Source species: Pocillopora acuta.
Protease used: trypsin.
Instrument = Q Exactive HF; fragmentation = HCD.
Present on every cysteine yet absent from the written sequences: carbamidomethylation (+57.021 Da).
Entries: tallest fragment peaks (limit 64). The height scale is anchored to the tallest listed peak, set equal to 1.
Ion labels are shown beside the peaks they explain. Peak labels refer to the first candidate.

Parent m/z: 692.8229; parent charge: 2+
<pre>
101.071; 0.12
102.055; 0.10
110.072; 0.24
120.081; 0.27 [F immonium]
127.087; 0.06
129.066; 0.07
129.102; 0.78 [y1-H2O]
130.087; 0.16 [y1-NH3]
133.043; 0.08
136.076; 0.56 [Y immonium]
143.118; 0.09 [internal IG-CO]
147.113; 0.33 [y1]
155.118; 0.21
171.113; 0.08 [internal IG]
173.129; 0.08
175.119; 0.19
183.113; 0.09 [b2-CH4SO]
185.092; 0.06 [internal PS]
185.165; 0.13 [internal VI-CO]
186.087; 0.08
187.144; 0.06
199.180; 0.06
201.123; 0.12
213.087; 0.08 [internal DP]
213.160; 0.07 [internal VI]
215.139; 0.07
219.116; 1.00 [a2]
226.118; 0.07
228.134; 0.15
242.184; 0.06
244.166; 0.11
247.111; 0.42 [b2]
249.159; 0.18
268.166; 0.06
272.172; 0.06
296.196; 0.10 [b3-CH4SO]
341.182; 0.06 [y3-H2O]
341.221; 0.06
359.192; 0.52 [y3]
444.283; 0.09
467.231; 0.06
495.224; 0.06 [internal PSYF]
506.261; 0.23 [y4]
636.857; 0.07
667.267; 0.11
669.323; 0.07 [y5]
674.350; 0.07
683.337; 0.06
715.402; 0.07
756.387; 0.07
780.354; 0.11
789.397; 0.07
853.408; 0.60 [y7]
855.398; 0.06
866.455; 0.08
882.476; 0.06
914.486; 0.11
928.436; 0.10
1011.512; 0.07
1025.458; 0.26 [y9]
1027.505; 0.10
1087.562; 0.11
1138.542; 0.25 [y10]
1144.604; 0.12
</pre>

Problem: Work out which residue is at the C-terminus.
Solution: Lysine, i.e. K.

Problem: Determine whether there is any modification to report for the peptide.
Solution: Yes. Reportable: oxidation on M1.

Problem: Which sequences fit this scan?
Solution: {"M[+15.9949]VIGDPSYFPDK": "highly likely"}

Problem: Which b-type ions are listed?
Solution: b2.

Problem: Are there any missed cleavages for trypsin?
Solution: Zero.

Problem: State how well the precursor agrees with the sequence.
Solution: The m/z calculates to 692.8263, so the error is -4.9 ppm.

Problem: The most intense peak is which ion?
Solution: m/z 219.116 is due to a2, that is, the first 2 residues (MV), charge 1+, minus CO.